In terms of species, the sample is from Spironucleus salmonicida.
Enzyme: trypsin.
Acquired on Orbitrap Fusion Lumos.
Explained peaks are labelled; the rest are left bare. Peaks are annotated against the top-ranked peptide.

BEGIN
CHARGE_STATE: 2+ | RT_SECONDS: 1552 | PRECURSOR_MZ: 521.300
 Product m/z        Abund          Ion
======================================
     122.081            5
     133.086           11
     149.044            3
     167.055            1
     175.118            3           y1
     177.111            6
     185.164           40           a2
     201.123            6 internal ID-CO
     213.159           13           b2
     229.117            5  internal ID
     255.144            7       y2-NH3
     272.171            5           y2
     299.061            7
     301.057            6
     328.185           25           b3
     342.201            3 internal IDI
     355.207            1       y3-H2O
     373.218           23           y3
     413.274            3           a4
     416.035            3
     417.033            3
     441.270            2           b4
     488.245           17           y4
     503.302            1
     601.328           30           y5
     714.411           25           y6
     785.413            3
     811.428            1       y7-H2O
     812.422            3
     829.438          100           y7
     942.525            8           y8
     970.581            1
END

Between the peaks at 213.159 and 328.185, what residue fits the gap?
The gap is 115.026, which matches aspartate (D), residue mass 115.027.

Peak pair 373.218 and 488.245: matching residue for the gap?
A residue mass of 115.027, that of aspartate (D), matches the observed gap of 115.027.

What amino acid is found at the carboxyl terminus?
R (arginine).

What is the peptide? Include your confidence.
VIDIIDTPR, 99%

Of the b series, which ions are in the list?
b2, b3 and b4.

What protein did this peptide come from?
Kinase, CAMK CAMKL (SS50377_16796, V6LRM1), residues 84 to 92.

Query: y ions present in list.
y1, y2, y3, y4, y5, y6, y7 and y8.